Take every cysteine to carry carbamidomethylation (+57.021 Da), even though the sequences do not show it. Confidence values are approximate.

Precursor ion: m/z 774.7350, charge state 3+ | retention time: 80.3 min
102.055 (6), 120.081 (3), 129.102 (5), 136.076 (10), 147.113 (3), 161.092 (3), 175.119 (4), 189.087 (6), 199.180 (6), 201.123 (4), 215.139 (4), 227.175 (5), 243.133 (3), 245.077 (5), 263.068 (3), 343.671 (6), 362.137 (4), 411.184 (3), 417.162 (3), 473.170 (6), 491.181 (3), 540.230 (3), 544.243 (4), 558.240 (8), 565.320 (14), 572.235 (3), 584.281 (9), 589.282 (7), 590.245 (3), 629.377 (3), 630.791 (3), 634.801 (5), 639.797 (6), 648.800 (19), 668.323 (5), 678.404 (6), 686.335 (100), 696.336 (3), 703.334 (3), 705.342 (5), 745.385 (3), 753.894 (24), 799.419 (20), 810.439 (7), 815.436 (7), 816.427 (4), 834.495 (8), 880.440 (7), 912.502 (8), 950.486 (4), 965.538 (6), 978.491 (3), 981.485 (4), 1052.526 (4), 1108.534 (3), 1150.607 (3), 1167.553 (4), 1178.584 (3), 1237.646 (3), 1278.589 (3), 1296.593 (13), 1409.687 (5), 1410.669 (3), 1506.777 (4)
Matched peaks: y1 +R at 175.119; y5 at 565.320; y6 +L at 678.404; y8 +GV at 834.495; y9 +M at 965.538; y11 +GQ at 1150.607; y12 +S at 1237.646; y15 +PAT at 1506.777; y15 2+ at 753.894; y16 2+ +I at 810.439; b4 at 491.181; b5 +V at 590.245; b6 +I at 703.334; y15-NH3 2+ at 745.385; b4-H2O at 473.170; b5-H2O at 572.235; a1 at 102.055; a2 at 201.123; internal-VDM[Oxidation] at 362.137
Peptide call: EVDM[Oxidation]VIIPATSGQMGVLPGHVR
Est. probability: 99%
Formula: C100H168N28O31S2
Calculated monoisotopic mass: 2321.1872 Da
Error: -1.7 ppm
Share of listed intensity explained: 25%
Bond coverage: 11 of 21
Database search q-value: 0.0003
From protein: ATP synthase F1 complex delta/epsilon subunit N-terminal domain-containing protein (Mp_7g19560, A0AAF6C1H2)
Protein positions: 94-115
Likely interfering peptide: TSTADKYLTADELLIPPSEEK, charge 3, m/z 774.40; its peaks: y1 at 147.113; b2 at 189.087; y5 at 589.282; y6 at 686.335; y7 at 799.419; b8 at 880.440; y8 at 912.502; b9 at 981.485; b10 at 1052.526; b11 at 1167.553; b12 at 1296.593; b13 at 1409.687

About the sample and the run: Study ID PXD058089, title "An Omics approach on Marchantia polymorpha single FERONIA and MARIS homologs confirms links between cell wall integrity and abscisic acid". Origin (species): Marchantia polymorpha. Conditions of this sample: run type: fraction series; material: thallus with rhizoids; pooled conditions: Tak-1, Tak-2, Mpfer-1, Mpmri-1; extract: strong cation exchange fractionation; fraction: SCX fraction 6. Protein cleavage by trypsin. MS/MS on Q Exactive Plus, fragmentation by HCD.